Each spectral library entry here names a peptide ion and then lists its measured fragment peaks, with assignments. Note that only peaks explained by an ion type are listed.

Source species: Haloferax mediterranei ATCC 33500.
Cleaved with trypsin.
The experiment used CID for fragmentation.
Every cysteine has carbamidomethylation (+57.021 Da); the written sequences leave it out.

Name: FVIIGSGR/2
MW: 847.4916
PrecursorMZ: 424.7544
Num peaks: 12
72.080 41 imm(V)
86.095 78 imm(L/I)
120.080 73 imm(F)
219.148 100 a2
247.143 38 b2
301.687 15 y6^2
302.144 11 y3-NH3
319.171 14 y3
360.225 14 b3
376.194 51 y4
489.276 40 y5
602.364 100 y6
Assignment confidence: good